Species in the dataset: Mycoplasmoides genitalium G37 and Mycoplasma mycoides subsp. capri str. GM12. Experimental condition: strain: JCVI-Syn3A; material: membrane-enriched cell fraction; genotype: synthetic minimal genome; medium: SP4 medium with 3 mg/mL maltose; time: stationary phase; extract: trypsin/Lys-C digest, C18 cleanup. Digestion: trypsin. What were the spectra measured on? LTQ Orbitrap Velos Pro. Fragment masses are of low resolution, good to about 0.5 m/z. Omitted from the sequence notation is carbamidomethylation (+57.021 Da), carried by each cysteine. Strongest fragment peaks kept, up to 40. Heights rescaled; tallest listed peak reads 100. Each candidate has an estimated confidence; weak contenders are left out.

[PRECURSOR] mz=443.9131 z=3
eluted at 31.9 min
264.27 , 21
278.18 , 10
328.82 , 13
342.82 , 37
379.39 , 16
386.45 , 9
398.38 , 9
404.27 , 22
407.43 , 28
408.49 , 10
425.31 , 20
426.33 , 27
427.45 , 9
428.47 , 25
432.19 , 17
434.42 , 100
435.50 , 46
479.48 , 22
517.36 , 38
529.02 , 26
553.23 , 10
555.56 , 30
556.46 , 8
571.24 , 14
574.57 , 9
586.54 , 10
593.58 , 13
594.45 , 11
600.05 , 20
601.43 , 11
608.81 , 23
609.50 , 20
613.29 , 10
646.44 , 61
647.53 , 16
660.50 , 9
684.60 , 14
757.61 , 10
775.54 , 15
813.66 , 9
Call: IKEALEELQEK
Est. probability: 99%
Formula: C58H100N14O21
Mass error: -1.0 ppm
Bonds covered: 4 of 10
Source protein: Lon protease (lon, Q6MTF4)
Residues: 140-150
Precursor neutral mass: 1328.717 Da
Annotation:
y_5: 646.44
y_4: 517.36
b_6^2: 342.82
b_7^2: 407.43
y_3: 404.27
b_4-NH3: 425.31
y_5 iso1: 647.53
y_6: 775.54
b_6: 684.60